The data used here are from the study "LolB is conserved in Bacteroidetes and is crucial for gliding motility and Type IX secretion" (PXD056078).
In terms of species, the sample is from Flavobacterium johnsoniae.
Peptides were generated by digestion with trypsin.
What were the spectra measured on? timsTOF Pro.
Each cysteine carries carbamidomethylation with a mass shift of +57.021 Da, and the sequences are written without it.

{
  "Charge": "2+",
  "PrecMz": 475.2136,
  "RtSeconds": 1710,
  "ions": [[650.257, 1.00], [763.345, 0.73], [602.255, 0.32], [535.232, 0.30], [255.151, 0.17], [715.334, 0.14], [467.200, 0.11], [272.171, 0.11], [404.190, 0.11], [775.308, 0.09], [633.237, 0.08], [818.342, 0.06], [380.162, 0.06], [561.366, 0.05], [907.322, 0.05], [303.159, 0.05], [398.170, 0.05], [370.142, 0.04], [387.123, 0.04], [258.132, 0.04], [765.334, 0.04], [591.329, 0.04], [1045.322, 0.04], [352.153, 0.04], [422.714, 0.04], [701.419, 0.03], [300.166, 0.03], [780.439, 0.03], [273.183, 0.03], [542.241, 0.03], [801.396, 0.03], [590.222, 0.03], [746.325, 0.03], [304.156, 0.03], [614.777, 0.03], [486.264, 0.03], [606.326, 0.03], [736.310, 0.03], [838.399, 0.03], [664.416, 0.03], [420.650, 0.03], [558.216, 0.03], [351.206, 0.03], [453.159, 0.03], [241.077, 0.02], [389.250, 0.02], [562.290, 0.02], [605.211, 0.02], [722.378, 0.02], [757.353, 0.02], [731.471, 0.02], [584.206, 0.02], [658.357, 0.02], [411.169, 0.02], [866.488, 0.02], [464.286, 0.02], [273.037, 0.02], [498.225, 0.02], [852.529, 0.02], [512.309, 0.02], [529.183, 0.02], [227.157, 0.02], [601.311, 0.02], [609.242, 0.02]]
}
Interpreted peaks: 404.190 = y3; 535.232 = y4; 650.257 = y5; 763.345 = y6; 300.166 = b2; 775.308 = b6; 633.237 = y5-NH3; 746.325 = y6-NH3; 272.171 = a2
Potential peptides:
  WLDMNDR - firm
Modified residues: none
Chemical formula: C40H60N12O13S
Precursor error: +0.3 ppm
Backbone bonds with an ion: 5 of 6
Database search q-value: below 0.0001
Taxon: Flavobacterium johnsoniae
Precursor neutral mass: 948.413 Da
Order not fixed by the main ion series: N5-D6